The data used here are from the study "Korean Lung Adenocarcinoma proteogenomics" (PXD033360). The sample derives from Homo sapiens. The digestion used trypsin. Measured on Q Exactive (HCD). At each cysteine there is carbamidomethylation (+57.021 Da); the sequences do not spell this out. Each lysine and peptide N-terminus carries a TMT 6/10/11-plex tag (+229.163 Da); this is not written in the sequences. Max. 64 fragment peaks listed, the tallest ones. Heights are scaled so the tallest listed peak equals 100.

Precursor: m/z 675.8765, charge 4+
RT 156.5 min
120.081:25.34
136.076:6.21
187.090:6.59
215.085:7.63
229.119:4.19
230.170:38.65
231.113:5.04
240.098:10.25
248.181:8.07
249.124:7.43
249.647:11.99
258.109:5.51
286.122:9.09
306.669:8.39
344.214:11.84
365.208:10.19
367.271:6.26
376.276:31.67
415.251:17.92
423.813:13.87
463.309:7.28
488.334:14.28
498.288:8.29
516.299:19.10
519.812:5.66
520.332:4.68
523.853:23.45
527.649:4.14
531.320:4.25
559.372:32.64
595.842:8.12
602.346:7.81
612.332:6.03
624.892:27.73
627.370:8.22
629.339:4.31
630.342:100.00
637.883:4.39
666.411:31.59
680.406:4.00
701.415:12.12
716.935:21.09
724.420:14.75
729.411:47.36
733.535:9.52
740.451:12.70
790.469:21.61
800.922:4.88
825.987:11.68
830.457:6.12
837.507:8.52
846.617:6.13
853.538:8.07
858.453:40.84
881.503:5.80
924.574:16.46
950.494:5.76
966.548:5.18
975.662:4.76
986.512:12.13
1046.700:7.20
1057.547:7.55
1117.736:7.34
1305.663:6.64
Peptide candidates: {"NATNVEQAFM[Oxidation]TMAAEIKK": "65%", "NATNVEQSFMTMAAEIKK": "20%"}
Another sequence also explains some of the peaks.
Ion assignments (top candidate): 120.08: imm. F, 229.12: internal VE, 230.17: tag ion, 240.10: internal EQ-H2O, 258.11: internal EQ, 344.21: b1, 367.27: y2(2+), 376.28: y1, 415.25: b2, 423.81: y3(2+), 488.33: y4(2+), 498.29: b3-H2O, 516.30: b3, 523.85: y5(2+), 559.37: y6(2+), 602.35: a4, 612.33: b4-H2O, 624.89: y7(2+), 630.34: b4, 666.41: y8-H2O(2+), 701.42: a5, 729.41: b5, 733.54: y2, 830.46: a6, 846.62: y3, 858.45: b6, 975.66: y4, 986.51: b7, 1046.70: y5, 1057.55: b8, 1117.74: y6